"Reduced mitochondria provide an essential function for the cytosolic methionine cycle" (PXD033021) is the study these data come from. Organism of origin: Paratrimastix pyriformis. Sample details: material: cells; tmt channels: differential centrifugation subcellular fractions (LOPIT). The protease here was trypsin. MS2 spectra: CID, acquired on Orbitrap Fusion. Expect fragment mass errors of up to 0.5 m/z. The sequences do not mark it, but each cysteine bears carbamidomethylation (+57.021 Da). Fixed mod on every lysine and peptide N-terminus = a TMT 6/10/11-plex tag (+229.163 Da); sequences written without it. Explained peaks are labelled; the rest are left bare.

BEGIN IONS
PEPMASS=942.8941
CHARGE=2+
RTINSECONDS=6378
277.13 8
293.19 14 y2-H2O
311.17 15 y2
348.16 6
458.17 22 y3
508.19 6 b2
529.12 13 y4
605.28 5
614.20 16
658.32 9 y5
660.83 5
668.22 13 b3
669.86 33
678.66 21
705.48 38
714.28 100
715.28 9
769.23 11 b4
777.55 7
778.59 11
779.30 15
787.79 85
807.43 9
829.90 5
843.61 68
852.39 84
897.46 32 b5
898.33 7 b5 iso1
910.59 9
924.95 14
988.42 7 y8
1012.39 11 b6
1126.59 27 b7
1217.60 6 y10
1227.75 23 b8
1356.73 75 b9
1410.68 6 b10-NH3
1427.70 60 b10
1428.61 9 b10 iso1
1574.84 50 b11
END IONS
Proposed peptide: DYCTQDNTEAFEY (high)
Modifications: only the fixed ones
Chemical formula: C78[13C]4H114N17[15N]O31S
Monoisotopic mass: 1883.7723 Da
Precursor error: +0.7 ppm
Share of listed intensity explained: 43%
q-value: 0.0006
From protein: 40S ribosomal protein S12 (PAPYR_5805, A0ABQ8UL29)
Precursor neutral mass: 1883.774 Da
Peptide ends: one end was not made by the enzyme